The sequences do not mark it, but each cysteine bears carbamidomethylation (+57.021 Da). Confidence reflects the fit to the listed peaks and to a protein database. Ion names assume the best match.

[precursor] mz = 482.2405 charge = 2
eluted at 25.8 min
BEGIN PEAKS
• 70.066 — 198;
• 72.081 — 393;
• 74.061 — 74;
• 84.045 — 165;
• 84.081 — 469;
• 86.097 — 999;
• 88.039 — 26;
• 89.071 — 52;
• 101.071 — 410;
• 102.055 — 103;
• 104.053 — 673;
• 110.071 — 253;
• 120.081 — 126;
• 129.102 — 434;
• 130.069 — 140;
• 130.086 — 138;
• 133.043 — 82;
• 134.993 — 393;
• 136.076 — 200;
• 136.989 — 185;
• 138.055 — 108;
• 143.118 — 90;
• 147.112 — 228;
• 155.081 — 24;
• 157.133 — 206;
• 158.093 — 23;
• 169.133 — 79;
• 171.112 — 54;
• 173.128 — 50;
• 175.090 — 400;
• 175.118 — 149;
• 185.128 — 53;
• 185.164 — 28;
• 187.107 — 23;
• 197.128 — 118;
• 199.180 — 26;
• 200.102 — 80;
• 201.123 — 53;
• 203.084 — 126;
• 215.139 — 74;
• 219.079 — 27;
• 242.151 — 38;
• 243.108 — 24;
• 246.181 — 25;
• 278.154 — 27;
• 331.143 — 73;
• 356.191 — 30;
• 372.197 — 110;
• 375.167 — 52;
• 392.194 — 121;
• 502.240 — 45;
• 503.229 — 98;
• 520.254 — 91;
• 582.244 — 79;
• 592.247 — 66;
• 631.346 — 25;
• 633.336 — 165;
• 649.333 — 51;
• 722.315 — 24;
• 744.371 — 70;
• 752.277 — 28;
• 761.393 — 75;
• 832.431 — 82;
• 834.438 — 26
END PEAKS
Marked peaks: 147.112 is y1 +K, 278.154 is y2 +M, 392.194 is y3 +N, 520.254 is y4 +Q, 633.336 is y5 +L, 761.393 is y6 +Q, 832.431 is y7 +A, 203.084 is b2 +MA, 331.143 is b3 +Q, 129.102 is y1-H2O, 130.086 is y1-NH3, 375.167 is y3-NH3, 502.240 is y4-H2O, 503.229 is y4-NH3, 744.371 is y6-NH3, 175.090 is a2, 356.191 is int(LQN), 84.045 is Imm-Q-NH3, 84.081 is Imm-K-NH3, 86.097 is Imm-L/I, 101.071 is Imm-Q, 104.053 is Imm-M
Rank 1: MAQLQNMK (99%)
Mods: none | Molecular formula: C39H70N12O12S2 | Share of listed intensity explained: 55% | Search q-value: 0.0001 | Neutral mass: 962.466 Da

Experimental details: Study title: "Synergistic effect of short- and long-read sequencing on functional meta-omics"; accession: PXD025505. The enzyme used for digestion was trypsin. Source instrument: Q Exactive HF.